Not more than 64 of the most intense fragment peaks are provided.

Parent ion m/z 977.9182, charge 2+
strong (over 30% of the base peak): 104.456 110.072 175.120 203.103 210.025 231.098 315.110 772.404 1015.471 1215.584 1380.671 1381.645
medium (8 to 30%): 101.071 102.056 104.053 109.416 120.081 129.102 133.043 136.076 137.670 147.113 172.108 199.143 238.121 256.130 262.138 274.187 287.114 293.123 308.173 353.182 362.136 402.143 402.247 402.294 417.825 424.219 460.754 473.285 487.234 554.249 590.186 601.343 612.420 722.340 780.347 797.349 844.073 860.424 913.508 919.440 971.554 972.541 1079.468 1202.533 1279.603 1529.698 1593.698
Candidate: TEMPGC[+57.0215]SLC[+57.0215]M[+15.9949]GNQAQVR
Reliability: 99%
Modifications: carbamidomethylation on C6, carbamidomethylation on C9 and oxidation on M10; Theoretical neutral mass: 1953.8165 Da; Intensity explained: 48%; Protein: Aconitate hydratase B (acnB, A0A0H3LKS2); Organism: Bordetella bronchiseptica; Measured neutral mass: 1953.822 Da
Annotated peaks:
101.071 Imm-Q
102.056 Imm-E
104.053 Imm-M
133.043 Imm-C(cam)
175.120 y1
203.103 a2
231.098 b2
274.187 y2
315.110 internal PGC[+57.0215]
362.136 b3
402.143 internal PGC[+57.0215]S
402.247 y3
473.285 y4
601.343 y5
772.404 y7
797.349 y14++
919.440 y8
1015.471 y9-CH4SO
1079.468 y9
1215.584 y11-CH4SO
1279.603 y11
1529.698 y14-CH4SO
1593.698 y14

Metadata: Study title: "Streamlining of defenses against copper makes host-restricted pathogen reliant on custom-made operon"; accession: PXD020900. The sample analysed here came from Bordetella bronchiseptica. The protein sample was treated with trypsin for digestion. Source instrument: Q Exactive.